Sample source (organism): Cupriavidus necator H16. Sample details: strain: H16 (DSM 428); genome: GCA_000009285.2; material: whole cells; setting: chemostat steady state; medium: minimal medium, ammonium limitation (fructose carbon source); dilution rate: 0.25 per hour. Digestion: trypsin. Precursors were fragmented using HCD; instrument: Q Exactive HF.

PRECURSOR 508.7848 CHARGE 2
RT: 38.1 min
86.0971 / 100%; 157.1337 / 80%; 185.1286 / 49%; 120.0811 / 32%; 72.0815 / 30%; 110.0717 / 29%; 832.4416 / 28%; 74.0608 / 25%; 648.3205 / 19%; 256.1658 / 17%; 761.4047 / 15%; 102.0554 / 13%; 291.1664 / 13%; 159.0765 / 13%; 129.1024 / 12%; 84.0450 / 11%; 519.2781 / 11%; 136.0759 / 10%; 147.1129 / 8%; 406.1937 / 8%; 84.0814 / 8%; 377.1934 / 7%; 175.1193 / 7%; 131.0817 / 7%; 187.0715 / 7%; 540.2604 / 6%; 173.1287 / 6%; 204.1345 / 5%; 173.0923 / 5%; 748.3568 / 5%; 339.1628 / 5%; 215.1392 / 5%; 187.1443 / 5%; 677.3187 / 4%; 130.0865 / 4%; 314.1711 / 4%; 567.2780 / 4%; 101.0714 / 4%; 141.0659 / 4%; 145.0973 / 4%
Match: ALALELDSGK (0.99)
Molecular formula: C44H77N11O16; Backbone bonds with an ion: 8 of 9; Protein's organism: Cupriavidus necator; Stretches of unproven order: A1-L2
Peak labels:
mz,ion
84.0450,E-H2O immonium
84.0814,K-NH3 immonium
86.0971,L/I immonium
102.0554,E immonium
129.1024,y1-H2O
130.0865,y1-NH3
147.1129,y1
157.1337,a2
185.1286,b2
204.1345,y2
256.1658,b3
291.1664,y3
314.1711,internal ALE
406.1937,y4
519.2781,y5
648.3205,y6
761.4047,y7
832.4416,y8